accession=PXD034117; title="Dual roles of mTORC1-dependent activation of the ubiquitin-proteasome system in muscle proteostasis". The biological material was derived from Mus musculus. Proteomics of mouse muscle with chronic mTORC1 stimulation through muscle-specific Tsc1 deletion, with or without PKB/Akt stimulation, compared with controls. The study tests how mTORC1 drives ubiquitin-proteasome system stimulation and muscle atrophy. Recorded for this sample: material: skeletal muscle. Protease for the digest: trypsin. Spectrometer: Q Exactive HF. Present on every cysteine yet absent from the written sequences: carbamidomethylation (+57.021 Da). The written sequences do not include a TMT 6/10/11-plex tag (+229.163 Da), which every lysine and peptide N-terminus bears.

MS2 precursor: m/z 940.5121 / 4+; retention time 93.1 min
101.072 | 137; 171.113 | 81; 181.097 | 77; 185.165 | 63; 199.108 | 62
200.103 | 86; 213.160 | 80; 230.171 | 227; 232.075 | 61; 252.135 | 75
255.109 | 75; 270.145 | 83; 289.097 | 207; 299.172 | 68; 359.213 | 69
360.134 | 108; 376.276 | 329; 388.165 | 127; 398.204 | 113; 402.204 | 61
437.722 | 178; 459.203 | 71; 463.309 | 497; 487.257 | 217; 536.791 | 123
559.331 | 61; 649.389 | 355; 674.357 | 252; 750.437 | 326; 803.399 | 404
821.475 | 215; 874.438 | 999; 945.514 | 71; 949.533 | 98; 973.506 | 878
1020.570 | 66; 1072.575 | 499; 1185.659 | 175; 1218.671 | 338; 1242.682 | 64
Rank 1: ELSDEAVVLGQSVTLACQVLAQPTAQATWSK
Match confidence: secure, 99%
Close rivals: none close
Modified residues: only the fixed ones; Chemical formula: C159[13C]8H274N40[15N]2O53S; Theoretical neutral mass: 3757.9966 Da; Precursor error: +6.0 ppm; Bonds covered: 17 of 30; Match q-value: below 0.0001; From protein: Obscurin (Obscn, A2AAJ9); Position in protein: 8385-8415; Protein's organism: Mus musculus; Measured neutral mass: 3758.019 Da; Order not shown by the fragments: L2-S3, Q11-Q22, P23-T24
Fragment matches: {"immonium Q": 101.07, "internal AV": 171.11, "internal PT-H2O": 181.10, "internal VL-CO": 185.17, "internal PT": 199.11, "internal AQ": 200.10, "internal VL": 213.16, "tag ion": 230.17, "internal AC": 232.08, "internal PTA-H2O": 252.14, "internal PTA": 270.15, "internal CQ": 289.10, "internal LGQ": 299.17, "b1": 359.21, "internal ACQ": 360.13, "y1": 376.28, "internal CQV": 388.17, "internal AQPT": 398.20, "internal ACQV": 459.20, "y2": 463.31, "b3": 559.33, "y3": 649.39, "b4": 674.36, "y4": 750.44, "b5": 803.40, "y5": 821.48, "b6": 874.44, "a7": 945.51, "y6": 949.53, "b7": 973.51, "y7": 1020.57, "b8": 1072.58, "b9": 1185.66, "y9": 1218.67, "b10": 1242.68}